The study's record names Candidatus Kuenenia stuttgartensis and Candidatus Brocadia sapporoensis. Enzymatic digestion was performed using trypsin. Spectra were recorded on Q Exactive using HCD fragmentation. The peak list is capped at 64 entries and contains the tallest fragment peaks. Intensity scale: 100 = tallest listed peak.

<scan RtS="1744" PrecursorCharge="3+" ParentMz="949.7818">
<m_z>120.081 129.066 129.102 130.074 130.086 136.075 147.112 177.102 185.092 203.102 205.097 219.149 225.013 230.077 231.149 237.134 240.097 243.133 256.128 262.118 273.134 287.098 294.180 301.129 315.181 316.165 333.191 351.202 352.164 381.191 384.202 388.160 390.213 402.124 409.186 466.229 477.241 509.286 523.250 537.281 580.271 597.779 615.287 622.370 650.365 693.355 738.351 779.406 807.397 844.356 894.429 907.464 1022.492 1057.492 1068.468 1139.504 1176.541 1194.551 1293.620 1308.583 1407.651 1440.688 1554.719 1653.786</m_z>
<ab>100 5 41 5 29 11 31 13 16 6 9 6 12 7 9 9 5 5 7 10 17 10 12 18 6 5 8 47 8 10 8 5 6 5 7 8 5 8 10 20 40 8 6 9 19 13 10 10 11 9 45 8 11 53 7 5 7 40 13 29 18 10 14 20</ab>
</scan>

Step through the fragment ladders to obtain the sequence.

Neutral mass 2846.324 Da (precursor m/z 949.7818, 3+).

y series from the C-terminal end, starting value H2O + H+ (19.018):
y1 147.112: +128.094 = K
y2 294.180: +147.068 = F
y3 351.202: +57.022 = G
y4 466.229: +115.027 = D
y5 523.250: +57.021 = G
y6 580.271: +57.021 = G
y7 693.355: +113.084 = L/I
y8 807.397: +114.042 = N
y9 894.429: +87.032 = S
y10 1057.492: +163.063 = Y
y11 1194.551: +137.059 = H
y12 1293.620: +99.069 = V
y13 1440.688: +147.068 = F
The last y ion falls 1406.64 short of MH+, which corresponds to unidentified residues

Here is the b series, read from the N-terminus and starting from a proton (1.007):
b? 333.191: +332.184 = unidentified residues
b? 390.213: +57.022 = G
b? 537.281: +147.068 = F
b? 650.365: +113.084 = L/I
b? 779.406: +129.041 = E
b? 907.464: +128.058 = Q
b? 1022.492: +115.028 = D
b? 1308.583: +286.091 = unidentified residues
b? 1407.651: +99.068 = V
b? 1554.719: +147.068 = F
b? 1653.786: +99.067 = V

Putting the steps together: (332.184 Da)GFLEQD(286.091 Da)VFVHYSNLGGDGFK. This is not a full sequence. L stands for leucine or isoleucine, which have the same mass.

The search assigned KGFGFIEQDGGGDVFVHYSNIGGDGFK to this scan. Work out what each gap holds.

332.184: KGF, 332.185 by calculation
286.091: GGGD, 286.091 by calculation
Whole peptide: calculated 2846.330 Da, measured 2846.324.

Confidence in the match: 0.99
Identified fragments:
120.081 → imm(F)
129.102 → y1-H2O
130.086 → y1-NH3
136.075 → imm(Y)
147.112 → y1
177.102 → internal GF-CO
205.097 → internal GF
230.077 → internal DGG
237.134 → internal VH
243.133 → internal IE
262.118 → internal GFG
273.134 → internal HY-CO
287.098 → internal DGGG
294.180 → y2
301.129 → internal HY
315.181 → b3-H2O
316.165 → b3-NH3
333.191 → b3
351.202 → y3
352.164 → internal FGF
384.202 → internal FVH
388.160 → internal HYS
390.213 → b4
409.186 → internal GFGF
466.229 → y4
509.286 → a5
523.250 → y5
537.281 → b5
580.271 → y6
597.779 → y11 2+
622.370 → a6
650.365 → b6
693.355 → y7
779.406 → b7
807.397 → y8
894.429 → y9
907.464 → b8
1022.492 → b9
1057.492 → y10
1194.551 → y11
1293.620 → y12
1308.583 → b13
1407.651 → b14
1440.688 → y13
1554.719 → b15
1653.786 → b16